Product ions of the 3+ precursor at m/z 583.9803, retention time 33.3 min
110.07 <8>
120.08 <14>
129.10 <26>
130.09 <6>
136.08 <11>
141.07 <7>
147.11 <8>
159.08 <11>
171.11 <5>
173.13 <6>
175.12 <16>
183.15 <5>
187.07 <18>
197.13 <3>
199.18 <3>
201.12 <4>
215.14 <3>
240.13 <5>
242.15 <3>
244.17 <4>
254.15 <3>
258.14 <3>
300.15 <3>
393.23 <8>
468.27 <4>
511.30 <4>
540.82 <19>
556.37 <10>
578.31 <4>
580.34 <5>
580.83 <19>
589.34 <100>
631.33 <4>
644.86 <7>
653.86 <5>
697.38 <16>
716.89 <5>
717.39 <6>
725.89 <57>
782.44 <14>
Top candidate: GELGSEPPSGLQLPGRR 90%
Modifications: none | Formula: C74H124N24O25 | Explained intensity: 70% | Precursor neutral mass: 1748.919 Da
Ion assignments: [(589.34, "y11++"), (725.89, "y14++"), (580.83, "y11-NH3++"), (540.82, "y10++"), (187.07, "b2"), (175.12, "y1"), (697.38, "y13++"), (782.44, "y15++"), (159.08, "a2"), (644.86, "y12-H2O++"), (717.39, "y14-H2O++ M+1"), (653.86, "y12++"), (716.89, "y14-H2O++"), (580.34, "y11-H2O++"), (240.13, "int LGS-H2O"), (171.11, "int LG"), (468.27, "y4-NH3"), (578.31, "parent-NH3+++"), (258.14, "int LGS"), (300.15, "b3"), (242.15, "int LQ")]

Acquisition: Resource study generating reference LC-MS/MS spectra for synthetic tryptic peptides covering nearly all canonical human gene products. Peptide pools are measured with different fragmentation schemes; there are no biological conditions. Conditions of this sample: run type: standard. Fragmentation | HCD. Origin: chemical peptide synthesis.